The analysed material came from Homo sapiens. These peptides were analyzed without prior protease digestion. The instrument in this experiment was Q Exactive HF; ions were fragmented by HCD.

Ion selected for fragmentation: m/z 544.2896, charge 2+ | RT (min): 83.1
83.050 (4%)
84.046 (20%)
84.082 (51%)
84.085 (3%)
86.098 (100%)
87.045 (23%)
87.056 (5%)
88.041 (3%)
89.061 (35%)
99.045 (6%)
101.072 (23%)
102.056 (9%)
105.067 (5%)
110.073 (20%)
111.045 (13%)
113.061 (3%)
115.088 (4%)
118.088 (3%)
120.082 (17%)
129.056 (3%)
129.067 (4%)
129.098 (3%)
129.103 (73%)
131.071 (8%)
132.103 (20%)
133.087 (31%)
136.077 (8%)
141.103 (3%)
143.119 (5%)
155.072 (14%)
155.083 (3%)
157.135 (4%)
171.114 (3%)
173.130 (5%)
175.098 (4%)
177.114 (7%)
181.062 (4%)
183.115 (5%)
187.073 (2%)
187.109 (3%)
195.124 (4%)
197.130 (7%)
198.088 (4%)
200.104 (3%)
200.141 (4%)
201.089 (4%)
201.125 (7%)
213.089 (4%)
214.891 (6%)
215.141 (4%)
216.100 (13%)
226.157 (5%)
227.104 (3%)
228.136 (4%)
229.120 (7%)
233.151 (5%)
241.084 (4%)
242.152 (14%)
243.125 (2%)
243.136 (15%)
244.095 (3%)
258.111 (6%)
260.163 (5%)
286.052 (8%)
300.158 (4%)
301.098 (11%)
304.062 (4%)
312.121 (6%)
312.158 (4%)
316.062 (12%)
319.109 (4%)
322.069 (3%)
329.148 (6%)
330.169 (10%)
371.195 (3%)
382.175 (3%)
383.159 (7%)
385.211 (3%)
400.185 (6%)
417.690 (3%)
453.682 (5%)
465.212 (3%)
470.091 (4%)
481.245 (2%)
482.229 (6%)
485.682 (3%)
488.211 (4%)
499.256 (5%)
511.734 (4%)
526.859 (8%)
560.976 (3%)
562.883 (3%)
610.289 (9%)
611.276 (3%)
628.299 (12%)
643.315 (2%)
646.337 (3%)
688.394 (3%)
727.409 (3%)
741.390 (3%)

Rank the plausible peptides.
QEAAVELSQL (99%)

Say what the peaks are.
ion	m/z
y1	132.103
y2	260.163
y6	688.394
b2	258.111
b3	329.148
b4	400.185
b5	499.256
b6	628.299
b7	741.390
y2-18	242.152
y2-17	243.136
y3-17	330.169
b2-17	241.084
b3-17	312.121
b4-18	382.175
b4-17	383.159
b5-18	481.245
b5-17	482.229
b6-18	610.289
b6-17	611.276
a1	101.072
int. AVE	300.158
int. EAAV	371.195
immonium E-18	84.046
immonium L/I	86.098
immonium E	102.056

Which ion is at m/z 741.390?
m/z 741.390: b7, the first 7 residues (QEAAVEL), charge 1+.

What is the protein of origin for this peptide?
Putative cytochrome b-c1 complex subunit Rieske-like protein 1 (UQCRFS1P1, P0C7P4), residues 195 to 204; the same sequence is also encoded elsewhere (other genes: 1).

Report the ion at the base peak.
The ion immonium L/I accounts for m/z 86.098: the immonium ion of leucine or isoleucine.